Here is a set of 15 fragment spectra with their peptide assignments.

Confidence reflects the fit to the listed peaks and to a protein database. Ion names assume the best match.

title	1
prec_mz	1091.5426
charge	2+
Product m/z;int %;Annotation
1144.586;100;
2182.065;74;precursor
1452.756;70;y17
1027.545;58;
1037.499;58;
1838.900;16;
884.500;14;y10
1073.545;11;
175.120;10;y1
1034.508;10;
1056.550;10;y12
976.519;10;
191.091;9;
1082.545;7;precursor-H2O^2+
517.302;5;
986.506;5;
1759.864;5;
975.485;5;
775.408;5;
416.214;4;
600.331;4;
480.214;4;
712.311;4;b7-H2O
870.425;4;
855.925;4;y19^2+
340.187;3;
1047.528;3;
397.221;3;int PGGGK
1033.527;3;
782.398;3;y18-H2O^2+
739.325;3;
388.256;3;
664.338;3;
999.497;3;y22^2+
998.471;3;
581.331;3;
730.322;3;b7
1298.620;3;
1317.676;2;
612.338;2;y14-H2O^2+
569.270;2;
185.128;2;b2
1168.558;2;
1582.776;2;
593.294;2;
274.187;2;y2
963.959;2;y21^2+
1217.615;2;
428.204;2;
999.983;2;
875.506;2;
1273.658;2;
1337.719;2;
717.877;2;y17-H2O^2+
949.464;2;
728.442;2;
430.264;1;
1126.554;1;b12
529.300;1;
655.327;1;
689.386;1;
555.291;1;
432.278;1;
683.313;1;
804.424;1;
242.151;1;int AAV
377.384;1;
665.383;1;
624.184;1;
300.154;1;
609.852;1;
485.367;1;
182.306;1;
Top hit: LAATDEEPGGGKGDGGPGTAAVVR, highly likely
Mass error: +2.0 ppm
Taxon: Streptomyces rimosus

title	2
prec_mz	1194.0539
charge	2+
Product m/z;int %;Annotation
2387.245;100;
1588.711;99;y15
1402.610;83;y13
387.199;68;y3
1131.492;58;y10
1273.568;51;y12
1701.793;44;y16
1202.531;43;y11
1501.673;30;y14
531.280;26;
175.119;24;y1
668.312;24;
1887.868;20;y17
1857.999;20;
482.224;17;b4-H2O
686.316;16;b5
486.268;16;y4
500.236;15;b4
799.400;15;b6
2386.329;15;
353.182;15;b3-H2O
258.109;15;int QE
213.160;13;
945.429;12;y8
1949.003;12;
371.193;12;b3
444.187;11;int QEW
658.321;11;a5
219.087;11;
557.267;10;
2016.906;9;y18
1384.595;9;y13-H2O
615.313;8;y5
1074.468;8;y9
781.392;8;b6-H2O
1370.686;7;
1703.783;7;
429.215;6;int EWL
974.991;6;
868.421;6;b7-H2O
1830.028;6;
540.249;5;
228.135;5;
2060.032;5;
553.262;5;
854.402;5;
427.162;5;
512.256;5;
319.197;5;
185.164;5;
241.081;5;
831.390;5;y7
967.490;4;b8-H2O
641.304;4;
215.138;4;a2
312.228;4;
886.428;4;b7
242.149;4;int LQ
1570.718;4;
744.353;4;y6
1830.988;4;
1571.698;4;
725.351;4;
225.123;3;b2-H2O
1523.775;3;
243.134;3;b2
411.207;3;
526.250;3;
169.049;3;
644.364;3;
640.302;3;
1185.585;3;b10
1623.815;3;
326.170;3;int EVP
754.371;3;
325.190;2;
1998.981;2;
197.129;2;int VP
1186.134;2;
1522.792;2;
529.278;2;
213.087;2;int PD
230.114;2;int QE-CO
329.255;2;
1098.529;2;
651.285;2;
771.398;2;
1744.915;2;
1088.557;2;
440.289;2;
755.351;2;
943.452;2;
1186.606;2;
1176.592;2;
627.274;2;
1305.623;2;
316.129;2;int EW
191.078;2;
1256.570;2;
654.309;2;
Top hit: ELQEWLSVEAAGENSEEVPDR, almost certain
Mass error: +0.3 ppm
Taxon: Streptomyces rimosus

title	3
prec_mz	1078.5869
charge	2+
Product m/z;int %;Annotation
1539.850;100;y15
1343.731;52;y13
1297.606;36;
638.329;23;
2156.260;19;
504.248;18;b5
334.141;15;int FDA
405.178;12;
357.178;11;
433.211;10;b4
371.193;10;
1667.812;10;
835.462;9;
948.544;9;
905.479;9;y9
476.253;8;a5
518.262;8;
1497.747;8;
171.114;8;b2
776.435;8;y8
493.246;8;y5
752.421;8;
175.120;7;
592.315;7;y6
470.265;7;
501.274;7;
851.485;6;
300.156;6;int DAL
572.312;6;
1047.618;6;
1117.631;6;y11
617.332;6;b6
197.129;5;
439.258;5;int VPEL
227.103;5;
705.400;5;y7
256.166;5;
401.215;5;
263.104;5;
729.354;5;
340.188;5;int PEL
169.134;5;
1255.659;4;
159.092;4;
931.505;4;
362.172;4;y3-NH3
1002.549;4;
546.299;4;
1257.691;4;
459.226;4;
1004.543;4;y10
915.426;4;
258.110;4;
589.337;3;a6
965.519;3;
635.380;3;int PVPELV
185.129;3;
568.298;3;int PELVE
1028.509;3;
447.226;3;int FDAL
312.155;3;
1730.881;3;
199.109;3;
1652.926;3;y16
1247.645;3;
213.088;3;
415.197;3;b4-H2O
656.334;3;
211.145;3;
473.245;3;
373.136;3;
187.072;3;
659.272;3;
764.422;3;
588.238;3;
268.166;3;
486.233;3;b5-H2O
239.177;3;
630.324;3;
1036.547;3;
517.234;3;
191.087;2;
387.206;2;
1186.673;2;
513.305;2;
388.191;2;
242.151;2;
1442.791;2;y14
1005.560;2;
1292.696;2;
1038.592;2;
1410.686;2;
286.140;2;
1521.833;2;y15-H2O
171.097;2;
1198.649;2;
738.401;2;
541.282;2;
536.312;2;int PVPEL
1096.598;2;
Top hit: AVFDALPVPELVEALVGGMTK, almost certain
Mass error: -0.3 ppm
Taxon: Streptomyces rimosus

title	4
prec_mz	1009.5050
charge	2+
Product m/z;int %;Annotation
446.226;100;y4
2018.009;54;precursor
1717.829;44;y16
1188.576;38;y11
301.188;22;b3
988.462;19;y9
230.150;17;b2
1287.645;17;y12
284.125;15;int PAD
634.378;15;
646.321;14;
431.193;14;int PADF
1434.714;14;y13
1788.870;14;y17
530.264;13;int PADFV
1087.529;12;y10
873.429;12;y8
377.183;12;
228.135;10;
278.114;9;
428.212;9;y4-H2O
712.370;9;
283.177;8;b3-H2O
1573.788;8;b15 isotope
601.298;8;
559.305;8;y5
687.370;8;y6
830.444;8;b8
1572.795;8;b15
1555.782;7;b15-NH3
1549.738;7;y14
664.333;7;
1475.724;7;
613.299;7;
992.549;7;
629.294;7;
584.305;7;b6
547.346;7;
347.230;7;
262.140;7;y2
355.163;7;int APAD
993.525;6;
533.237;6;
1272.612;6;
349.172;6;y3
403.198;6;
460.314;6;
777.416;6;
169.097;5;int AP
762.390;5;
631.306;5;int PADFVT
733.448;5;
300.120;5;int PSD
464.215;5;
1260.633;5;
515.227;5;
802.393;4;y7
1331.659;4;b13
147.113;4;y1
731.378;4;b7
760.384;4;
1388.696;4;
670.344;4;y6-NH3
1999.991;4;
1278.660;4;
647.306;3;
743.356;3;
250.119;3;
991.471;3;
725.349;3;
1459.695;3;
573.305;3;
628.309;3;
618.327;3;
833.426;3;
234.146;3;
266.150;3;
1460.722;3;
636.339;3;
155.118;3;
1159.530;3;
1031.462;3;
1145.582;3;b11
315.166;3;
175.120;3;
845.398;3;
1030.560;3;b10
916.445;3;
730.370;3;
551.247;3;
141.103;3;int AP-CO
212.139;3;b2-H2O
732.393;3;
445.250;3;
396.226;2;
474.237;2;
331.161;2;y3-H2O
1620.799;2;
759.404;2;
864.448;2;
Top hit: TKAPADFVTVDADQIPSDK, almost certain
Mass error: -2.5 ppm
Taxon: Streptomyces rimosus

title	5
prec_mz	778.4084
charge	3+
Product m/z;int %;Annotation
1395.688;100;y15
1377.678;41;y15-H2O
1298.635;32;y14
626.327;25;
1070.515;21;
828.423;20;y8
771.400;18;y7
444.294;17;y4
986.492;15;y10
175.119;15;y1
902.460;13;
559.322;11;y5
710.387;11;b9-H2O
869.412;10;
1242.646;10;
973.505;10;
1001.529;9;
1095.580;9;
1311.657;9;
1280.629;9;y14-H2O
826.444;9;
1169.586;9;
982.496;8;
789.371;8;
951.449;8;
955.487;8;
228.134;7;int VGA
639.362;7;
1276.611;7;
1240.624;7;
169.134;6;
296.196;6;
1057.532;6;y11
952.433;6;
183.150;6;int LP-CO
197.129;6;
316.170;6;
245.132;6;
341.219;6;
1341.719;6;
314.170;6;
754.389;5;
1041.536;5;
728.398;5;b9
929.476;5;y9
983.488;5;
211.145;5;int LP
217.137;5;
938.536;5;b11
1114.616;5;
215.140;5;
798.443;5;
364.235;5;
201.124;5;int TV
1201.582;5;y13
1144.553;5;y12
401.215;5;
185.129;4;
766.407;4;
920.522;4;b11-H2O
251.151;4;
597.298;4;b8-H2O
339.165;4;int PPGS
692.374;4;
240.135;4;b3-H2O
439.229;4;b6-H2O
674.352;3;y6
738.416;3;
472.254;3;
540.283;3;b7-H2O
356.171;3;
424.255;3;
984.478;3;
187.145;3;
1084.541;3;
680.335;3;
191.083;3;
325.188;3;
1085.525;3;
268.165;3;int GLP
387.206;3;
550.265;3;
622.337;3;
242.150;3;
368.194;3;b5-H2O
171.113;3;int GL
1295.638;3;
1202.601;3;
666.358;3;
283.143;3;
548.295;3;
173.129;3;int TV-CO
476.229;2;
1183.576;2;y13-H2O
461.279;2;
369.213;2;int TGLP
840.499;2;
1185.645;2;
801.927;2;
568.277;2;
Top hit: GTVGAATGLPLPPGSAGTGPDDGVIR, almost certain
Mass error: +0.5 ppm
Taxon: Streptomyces rimosus

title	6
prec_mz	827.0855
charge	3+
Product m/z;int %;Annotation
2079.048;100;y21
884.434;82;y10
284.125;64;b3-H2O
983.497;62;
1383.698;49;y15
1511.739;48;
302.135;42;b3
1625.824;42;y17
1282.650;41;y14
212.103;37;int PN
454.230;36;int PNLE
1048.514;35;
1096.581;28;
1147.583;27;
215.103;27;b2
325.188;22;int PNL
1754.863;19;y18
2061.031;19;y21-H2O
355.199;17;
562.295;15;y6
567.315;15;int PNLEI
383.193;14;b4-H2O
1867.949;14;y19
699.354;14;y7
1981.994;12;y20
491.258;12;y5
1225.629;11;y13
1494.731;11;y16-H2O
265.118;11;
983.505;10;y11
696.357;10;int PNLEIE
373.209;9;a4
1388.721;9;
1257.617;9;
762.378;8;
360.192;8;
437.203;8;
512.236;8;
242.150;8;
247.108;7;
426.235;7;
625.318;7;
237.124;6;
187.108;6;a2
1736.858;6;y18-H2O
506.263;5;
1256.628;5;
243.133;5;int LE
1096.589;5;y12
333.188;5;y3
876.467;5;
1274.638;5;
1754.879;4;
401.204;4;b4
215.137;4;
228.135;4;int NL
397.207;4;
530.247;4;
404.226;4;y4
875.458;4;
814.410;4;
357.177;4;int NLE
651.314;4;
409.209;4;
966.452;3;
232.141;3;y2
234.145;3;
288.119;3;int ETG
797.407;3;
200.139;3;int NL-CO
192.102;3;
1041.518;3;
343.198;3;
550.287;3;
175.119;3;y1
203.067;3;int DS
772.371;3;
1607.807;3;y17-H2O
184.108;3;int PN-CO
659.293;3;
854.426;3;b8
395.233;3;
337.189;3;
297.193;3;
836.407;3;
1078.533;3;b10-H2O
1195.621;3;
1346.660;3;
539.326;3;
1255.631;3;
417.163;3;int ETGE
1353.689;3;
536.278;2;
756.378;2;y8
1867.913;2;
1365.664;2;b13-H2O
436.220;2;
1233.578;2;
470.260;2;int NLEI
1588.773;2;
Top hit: VDSVPNLEIETGEIVGAGHASATGR, almost certain
Mass error: -0.2 ppm
Taxon: Streptomyces rimosus

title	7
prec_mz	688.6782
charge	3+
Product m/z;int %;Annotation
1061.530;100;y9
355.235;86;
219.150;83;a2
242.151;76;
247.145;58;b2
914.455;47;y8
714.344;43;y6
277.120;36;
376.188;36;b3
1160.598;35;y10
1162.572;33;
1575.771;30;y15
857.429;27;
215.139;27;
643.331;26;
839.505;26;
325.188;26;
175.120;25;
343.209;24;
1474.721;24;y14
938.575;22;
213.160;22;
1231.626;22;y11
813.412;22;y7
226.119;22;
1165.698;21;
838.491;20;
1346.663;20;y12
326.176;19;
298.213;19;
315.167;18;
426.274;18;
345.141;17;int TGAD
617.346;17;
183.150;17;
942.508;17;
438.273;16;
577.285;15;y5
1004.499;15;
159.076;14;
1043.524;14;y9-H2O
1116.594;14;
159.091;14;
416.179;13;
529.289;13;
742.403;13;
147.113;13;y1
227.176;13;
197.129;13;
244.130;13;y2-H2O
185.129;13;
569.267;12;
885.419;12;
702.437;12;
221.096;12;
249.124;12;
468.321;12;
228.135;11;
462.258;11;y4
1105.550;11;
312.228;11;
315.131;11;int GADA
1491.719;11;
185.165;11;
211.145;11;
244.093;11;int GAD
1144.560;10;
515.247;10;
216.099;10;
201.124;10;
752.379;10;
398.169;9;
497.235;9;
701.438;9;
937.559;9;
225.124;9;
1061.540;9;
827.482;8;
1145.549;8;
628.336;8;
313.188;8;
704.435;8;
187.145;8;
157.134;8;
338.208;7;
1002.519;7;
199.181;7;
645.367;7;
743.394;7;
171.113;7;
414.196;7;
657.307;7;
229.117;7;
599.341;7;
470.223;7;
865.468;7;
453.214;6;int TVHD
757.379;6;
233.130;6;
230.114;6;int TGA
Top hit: VFEITGADAVFTVHDSLDK, almost certain
Mass error: -4.0 ppm
Taxon: Streptomyces rimosus

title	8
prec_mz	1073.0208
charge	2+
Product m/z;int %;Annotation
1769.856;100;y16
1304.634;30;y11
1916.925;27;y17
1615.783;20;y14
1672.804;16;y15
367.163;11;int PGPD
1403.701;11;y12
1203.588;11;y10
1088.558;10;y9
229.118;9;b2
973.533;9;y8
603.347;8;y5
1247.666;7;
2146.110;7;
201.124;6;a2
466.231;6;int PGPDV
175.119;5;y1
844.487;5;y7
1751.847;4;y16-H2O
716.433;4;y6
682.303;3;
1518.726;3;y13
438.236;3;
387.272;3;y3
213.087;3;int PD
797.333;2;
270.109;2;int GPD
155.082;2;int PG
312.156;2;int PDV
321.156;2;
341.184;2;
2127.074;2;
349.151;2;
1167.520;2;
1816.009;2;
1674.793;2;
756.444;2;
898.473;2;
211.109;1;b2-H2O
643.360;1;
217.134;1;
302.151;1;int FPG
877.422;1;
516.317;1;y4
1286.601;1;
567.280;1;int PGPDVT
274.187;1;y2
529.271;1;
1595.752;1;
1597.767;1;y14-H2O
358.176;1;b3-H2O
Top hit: EVFPGPDVTDDEQISELVR, almost certain
Mass error: -0.1 ppm
Taxon: Streptomyces rimosus

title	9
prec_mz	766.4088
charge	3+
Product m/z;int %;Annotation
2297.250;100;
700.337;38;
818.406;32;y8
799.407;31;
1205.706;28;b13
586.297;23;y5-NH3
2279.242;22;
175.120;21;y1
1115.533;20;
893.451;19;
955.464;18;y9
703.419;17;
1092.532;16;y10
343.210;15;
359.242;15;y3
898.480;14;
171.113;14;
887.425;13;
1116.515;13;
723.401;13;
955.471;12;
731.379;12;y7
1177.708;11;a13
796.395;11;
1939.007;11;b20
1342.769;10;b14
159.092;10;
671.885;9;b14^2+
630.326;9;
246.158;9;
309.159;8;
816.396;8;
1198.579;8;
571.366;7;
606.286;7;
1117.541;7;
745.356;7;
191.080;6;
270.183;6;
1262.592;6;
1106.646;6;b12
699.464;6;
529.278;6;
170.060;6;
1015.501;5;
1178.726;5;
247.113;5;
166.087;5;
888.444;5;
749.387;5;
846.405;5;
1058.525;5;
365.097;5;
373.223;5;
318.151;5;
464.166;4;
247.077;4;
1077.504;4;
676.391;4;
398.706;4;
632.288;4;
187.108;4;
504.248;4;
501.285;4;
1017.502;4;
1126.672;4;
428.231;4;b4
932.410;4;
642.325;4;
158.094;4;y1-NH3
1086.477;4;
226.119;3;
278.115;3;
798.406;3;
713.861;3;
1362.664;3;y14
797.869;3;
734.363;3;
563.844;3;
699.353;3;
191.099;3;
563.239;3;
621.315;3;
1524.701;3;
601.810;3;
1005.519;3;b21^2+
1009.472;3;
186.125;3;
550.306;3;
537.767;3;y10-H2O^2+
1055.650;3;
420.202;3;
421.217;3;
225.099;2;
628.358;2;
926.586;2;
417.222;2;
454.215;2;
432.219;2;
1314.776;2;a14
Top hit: AAERPLIIAGGGVHHSGAEDALR, highly likely
Mass error: +0.4 ppm
Taxon: Streptomyces rimosus

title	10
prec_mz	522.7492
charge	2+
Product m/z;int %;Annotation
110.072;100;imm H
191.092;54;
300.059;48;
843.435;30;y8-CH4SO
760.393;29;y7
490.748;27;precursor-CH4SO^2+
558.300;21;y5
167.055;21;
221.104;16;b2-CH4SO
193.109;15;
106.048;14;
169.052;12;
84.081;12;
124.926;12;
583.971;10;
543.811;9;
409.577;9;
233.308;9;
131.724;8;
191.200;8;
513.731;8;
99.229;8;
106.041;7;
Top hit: HM[Oxidation]TTPNTAR, highly likely
Mass error: +1.9 ppm
Taxon: Streptomyces rimosus

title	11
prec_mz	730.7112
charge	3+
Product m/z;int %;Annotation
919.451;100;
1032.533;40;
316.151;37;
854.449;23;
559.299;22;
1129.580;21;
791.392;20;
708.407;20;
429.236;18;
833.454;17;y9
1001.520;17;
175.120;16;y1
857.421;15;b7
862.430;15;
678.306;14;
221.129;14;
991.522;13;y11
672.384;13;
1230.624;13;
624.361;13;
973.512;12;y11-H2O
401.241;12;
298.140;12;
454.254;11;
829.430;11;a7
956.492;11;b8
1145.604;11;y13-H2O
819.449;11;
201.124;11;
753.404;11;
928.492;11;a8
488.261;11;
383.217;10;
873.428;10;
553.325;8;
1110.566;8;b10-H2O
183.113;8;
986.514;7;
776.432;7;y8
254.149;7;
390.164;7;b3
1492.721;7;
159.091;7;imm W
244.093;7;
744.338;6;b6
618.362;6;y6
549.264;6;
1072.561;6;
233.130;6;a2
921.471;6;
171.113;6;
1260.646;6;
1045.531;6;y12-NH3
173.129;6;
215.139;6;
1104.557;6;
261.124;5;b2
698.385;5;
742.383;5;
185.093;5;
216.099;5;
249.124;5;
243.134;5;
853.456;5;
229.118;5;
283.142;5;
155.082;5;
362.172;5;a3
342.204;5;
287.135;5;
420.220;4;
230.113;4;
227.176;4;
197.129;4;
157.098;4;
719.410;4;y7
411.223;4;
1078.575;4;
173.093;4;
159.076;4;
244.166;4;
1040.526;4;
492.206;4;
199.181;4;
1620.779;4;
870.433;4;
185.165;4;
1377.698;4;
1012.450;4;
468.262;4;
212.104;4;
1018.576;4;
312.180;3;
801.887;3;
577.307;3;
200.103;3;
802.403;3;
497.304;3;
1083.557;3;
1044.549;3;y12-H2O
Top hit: YPEPAWIVATAGTGGTSATIAR, almost certain
Mass error: +0.0 ppm
Taxon: Streptomyces rimosus

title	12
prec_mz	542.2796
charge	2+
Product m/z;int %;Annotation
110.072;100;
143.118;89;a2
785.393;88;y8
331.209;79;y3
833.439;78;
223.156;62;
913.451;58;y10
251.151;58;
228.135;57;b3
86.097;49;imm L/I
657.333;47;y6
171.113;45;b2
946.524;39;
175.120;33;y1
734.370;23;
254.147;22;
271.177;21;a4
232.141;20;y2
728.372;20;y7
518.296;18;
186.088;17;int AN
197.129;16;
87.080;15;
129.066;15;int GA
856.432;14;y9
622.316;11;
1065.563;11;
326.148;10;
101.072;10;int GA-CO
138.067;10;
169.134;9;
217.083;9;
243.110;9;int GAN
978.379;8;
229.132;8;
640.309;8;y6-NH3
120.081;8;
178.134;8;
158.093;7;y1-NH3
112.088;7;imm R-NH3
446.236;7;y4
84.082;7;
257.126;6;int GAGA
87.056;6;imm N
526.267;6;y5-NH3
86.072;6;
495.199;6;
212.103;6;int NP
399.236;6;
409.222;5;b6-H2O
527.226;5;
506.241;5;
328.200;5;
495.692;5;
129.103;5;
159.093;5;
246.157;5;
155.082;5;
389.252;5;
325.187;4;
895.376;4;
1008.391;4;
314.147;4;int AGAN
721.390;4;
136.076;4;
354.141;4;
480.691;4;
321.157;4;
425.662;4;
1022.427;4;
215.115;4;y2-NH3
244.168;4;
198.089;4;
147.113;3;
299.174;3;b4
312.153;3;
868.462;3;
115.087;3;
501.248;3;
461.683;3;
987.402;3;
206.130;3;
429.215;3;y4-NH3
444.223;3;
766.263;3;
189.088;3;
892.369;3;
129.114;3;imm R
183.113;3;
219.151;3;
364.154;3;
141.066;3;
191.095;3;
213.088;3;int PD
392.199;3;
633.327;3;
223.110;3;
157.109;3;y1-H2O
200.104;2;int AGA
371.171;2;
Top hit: GLGAGANPDVGR, almost certain
Mass error: -2.0 ppm
Taxon: Streptomyces rimosus

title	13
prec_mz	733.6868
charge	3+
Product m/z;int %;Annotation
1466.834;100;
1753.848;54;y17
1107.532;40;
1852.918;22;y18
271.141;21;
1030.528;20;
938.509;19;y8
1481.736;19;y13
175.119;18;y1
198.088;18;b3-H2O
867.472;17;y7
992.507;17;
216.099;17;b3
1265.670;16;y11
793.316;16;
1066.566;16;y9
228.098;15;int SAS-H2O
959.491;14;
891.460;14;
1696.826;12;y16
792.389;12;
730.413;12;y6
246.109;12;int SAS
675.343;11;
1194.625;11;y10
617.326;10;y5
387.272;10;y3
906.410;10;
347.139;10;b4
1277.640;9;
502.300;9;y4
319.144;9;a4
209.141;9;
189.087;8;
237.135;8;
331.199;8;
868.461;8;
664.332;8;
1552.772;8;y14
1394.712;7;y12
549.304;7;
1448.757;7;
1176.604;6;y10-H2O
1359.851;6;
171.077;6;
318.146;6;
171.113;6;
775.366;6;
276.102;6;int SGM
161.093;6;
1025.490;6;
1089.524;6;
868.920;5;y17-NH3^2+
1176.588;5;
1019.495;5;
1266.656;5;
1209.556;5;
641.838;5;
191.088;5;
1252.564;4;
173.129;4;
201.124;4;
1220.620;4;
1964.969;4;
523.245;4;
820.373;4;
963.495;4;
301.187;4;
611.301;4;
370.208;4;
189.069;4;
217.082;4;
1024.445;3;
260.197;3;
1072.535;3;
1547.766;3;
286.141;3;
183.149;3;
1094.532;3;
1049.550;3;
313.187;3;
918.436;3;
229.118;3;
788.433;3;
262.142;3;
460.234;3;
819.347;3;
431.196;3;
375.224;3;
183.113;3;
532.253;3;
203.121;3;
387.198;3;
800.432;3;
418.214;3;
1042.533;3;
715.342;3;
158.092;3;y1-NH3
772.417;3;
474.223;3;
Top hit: ASGMVGGSASEAQQAHLDDLVR, almost certain
Mass error: -0.0 ppm
Taxon: Streptomyces rimosus

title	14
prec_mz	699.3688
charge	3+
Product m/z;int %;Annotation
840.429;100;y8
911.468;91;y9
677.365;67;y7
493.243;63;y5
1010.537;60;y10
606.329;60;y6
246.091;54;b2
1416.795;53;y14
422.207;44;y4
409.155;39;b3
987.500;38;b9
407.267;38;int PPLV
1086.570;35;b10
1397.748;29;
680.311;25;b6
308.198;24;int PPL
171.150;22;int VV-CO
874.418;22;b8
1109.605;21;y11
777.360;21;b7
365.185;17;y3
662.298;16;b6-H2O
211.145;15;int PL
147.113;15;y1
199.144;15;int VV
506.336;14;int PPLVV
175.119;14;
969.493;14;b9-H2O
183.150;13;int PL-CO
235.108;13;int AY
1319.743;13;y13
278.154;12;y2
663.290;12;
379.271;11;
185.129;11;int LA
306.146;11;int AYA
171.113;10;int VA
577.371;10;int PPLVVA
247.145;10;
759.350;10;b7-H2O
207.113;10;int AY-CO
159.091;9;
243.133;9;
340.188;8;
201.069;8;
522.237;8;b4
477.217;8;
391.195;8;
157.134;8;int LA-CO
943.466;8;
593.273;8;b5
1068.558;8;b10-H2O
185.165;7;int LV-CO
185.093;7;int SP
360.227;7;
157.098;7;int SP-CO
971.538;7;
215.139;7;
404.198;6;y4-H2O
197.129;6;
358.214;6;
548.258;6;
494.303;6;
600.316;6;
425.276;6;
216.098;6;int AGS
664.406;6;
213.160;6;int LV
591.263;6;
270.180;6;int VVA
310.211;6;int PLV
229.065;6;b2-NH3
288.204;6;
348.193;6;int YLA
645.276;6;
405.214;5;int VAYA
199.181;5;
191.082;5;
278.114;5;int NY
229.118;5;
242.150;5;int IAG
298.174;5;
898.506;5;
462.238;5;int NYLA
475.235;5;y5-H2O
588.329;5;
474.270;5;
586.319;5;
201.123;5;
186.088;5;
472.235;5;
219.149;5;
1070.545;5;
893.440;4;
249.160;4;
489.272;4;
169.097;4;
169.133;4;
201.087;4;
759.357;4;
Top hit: MNYLASPPLVVAYAIAGSMK, almost certain
Mass error: -0.0 ppm
Taxon: Streptomyces rimosus

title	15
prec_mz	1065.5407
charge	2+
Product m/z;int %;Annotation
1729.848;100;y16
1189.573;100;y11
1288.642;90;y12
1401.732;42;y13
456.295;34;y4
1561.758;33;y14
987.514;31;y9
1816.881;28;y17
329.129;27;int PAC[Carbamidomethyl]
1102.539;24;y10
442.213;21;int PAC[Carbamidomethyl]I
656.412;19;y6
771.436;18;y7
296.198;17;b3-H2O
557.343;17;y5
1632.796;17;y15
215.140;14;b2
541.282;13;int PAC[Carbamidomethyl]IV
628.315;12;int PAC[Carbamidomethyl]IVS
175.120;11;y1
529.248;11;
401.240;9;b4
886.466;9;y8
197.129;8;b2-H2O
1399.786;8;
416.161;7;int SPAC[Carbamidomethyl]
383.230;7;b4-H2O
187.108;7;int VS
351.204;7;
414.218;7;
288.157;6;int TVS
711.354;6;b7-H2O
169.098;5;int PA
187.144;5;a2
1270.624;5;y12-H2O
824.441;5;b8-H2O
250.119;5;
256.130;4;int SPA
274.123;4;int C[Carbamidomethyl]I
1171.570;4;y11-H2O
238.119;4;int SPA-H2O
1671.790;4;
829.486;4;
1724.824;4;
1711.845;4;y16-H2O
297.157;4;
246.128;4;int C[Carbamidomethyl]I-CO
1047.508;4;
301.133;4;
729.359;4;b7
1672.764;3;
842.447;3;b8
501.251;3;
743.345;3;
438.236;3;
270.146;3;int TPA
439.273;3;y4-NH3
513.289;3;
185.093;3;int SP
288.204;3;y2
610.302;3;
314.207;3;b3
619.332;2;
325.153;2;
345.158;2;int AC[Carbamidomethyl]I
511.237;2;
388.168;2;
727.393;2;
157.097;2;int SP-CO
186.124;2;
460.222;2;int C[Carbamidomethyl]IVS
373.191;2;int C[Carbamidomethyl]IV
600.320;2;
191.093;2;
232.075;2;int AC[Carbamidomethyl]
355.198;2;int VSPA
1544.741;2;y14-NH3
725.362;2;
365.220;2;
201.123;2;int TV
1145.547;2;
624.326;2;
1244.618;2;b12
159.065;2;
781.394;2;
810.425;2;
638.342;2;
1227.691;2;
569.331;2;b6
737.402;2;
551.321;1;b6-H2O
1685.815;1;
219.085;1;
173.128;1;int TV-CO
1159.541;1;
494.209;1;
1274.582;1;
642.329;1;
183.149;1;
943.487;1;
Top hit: LTVSPAC[Carbamidomethyl]IVSDTDDVTPALR, almost certain
Mass error: -0.3 ppm
Taxon: Streptomyces rimosus

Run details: Derived from Streptomyces rimosus subsp. rimosus. Digestion was done with trypsin. Instrument of acquisition: Q Exactive HF. The software merged each recognised isotope cluster into one peak at charge 1.